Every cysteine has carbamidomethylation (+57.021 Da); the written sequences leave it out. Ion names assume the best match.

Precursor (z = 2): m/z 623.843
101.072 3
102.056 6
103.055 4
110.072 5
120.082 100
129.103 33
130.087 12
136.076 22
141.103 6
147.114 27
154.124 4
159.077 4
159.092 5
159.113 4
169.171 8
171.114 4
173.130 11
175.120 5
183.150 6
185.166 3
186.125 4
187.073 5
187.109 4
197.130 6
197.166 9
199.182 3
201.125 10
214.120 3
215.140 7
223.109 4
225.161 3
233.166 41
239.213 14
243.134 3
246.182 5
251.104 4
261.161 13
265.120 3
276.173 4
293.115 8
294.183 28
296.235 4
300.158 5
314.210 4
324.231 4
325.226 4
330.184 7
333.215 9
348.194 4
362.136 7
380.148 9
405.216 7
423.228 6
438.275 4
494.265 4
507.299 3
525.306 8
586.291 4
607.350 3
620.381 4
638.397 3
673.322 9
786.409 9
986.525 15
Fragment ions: 147.114: y1 +K | 294.183: y2 +F | 423.228: y3 +E | 586.291: y4 +Y | 673.322: y5 +S | 786.409: y6 +L | 986.525: y8 +SL | 261.161: b2 +FL | 348.194: b3 +S | 129.103: y1-H2O | 130.087: y1-NH3 | 276.173: y2-H2O | 405.216: y3-H2O | 330.184: b3-H2O | 233.166: a2 | 173.130: LS-CO internal | 201.125: LS internal | 223.109: SY-CO internal | 251.104: SY internal | 265.120: YE-CO internal | 293.115: YE internal | 314.210: LSL internal | 362.136: SYE-H2O internal | 380.148: SYE internal | 102.056: immonium E | 120.082: immonium F | 136.076: immonium Y
Top hit: FLSLLSYEFK (confidence 0.99)
Formula: C62H91N11O16; Share of listed intensity explained: 69%; Cleavages seen: 8 of 9; Protein match: RNA cytidine acetyltransferase (NAT10, Q5A6P2); Position in protein: 780-789; Protein's organism: Candida albicans; Residues the ladder does not order: F1-L2

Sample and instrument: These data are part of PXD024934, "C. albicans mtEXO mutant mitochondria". Source species: Candida albicans. Isolated mitochondria; filter-aided sample preparation with trypsin digestion on 30 kDa spin filters; LC-MS/MS on an LTQ Orbitrap Elite. Sample conditions: material: isolated mitochondria; extract: FASP trypsin digest. Enzyme: trypsin. Note that the data were acquired on LTQ Orbitrap Elite with HCD fragmentation.